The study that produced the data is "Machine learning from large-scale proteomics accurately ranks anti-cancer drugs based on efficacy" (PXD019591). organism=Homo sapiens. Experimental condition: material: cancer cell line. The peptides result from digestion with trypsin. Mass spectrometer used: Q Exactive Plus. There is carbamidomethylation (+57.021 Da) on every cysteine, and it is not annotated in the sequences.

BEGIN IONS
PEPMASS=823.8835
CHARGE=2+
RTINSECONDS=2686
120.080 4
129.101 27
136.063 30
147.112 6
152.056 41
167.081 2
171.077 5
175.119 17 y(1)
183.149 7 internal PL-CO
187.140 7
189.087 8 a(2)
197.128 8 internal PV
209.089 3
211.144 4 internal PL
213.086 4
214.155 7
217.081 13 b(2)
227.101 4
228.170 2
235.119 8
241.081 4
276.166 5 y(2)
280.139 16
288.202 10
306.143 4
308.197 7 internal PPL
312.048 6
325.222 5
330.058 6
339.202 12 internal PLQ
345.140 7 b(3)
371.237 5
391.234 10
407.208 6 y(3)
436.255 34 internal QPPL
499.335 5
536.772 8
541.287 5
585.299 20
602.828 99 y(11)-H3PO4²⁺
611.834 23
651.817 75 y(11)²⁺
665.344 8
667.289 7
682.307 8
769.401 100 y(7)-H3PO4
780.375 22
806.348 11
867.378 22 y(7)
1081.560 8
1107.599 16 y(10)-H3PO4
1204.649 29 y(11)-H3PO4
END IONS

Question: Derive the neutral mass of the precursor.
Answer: 1645.752 Da [(m/z − 1.00728) × 2].

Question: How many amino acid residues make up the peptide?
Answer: 14 residues in total.

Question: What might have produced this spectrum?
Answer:
1. SEQPPLQPS(+79.97)PVMTR, probability 0.99

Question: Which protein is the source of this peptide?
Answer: Torsin-1A-interacting protein 1 (TOR1AIP1, Q5JTV8), residues 135 to 148.

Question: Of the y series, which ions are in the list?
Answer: y1, y2, y3, y7 and y11.